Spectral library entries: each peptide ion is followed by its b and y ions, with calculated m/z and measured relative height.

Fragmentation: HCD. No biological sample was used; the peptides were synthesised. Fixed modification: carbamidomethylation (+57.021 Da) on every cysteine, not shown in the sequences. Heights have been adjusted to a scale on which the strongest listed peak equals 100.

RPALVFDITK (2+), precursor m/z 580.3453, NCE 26
147.113 : 33 <y1>
248.160 : 51 <y2>
254.161 : 3 <b2>
361.245 : 34 <y3>
400.227 : 12 <b7²⁺>
438.282 : 4 <b4>
456.769 : 4 <b8²⁺>
476.271 : 5 <y4>
502.295 : 2 <y9²⁺>
507.293 : 16 <b9²⁺>
537.351 : 12 <b5>
623.340 : 4 <y5>
684.419 : 7 <b6>
722.408 : 2 <y6>
799.446 : 100 <b7>
906.529 : 2 <y8>
912.530 : 51 <b8>
1003.582 : 12 <y9>
1013.578 : 35 <b9>

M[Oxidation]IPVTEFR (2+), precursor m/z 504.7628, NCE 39
175.119 : 15 <y1>
261.127 : 4 <b2>
322.187 : 30 <y2>
374.703 : 3 <y6²⁺>
451.230 : 3 <y3>
552.278 : 22 <y4>
651.346 : 15 <y5>
748.399 : 100 <y6>

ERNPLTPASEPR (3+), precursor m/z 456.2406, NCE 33
175.119 : 7 <y1>
249.127 : 7 <b4²⁺>
272.172 : 58 <y2>
286.151 : 6 <b2>
305.669 : 2 <b5²⁺>
328.672 : 43 <y6²⁺>
356.193 : 12 <b6²⁺>
379.196 : 2 <y7²⁺>
400.194 : 95 <b3>
488.246 : 33 <y4>
497.247 : 5 <b4>
559.283 : 40 <y5>
610.331 : 27 <b5>
656.336 : 100 <y6>
711.378 : 17 <b6>
757.384 : 16 <y7>

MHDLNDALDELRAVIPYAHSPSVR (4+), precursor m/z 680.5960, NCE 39
175.119 : 53 <y1>
181.113 : 9 <y3²⁺>
269.107 : 100 <b2>
274.187 : 4 <y2>
341.685 : 21 <y6²⁺>
361.219 : 4 <y3>
377.204 : 5 <y7²⁺>
384.134 : 42 <b3>
458.272 : 74 <y4>
497.218 : 7 <b4>
507.262 : 13 <y9²⁺>
522.635 : 3 <y14³⁺>
545.304 : 87 <y5>
611.261 : 2 <b5>
682.363 : 49 <y6>
726.288 : 4 <b6>
747.854 : 12 <b13²⁺>
753.400 : 29 <y7>
783.449 : 10 <y14²⁺>
797.388 : 11 <b14²⁺>
847.970 : 9 <y15²⁺>
853.930 : 9 <b15²⁺>
863.445 : 2 <y23³⁺>
905.484 : 10 <y16²⁺>
910.409 : 2 <b8>
916.464 : 16 <y8>
962.026 : 6 <y17²⁺>
997.545 : 14 <y18²⁺>
1013.516 : 37 <y9>
1055.058 : 6 <y19²⁺>
1112.079 : 7 <y20²⁺>
1126.600 : 5 <y10>
1168.621 : 3 <y21²⁺>
1296.706 : 4 <y12>

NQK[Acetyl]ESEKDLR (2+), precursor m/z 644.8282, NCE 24
175.119 : 7 <y1>
243.109 : 11 <b2>
288.203 : 100 <y2>
403.230 : 3 <y3>
413.214 : 10 <b3>
523.777 : 11 <y8²⁺>
531.325 : 8 <y4>
542.257 : 2 <b4>
587.807 : 11 <y9²⁺>
747.400 : 13 <y6>
758.332 : 3 <b6>
876.442 : 12 <y7>
1001.453 : 87 <b8>
1046.548 : 19 <y8>
1114.537 : 3 <b9>

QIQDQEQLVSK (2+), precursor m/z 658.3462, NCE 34
147.113 : 28 <y1>
234.145 : 100 <y2>
242.150 : 27 <b2>
333.213 : 44 <y3>
352.203 : 17 <y6²⁺>
446.297 : 27 <y4>
485.235 : 8 <b4>
574.356 : 15 <y5>
703.398 : 31 <y6>
742.337 : 13 <b6>
831.457 : 17 <y7>
946.484 : 44 <y8>
1074.543 : 34 <y9>

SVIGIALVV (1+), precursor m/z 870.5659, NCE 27
187.108 : 3 <b2>
217.155 : 4 <y2>
300.192 : 5 <b3>
357.213 : 41 <b4>
401.276 : 3 <y4>
470.297 : 33 <b5>
541.334 : 100 <b6>
571.381 : 3 <y6>
654.419 : 82 <b7>
684.465 : 8 <y7>
753.487 : 38 <b8>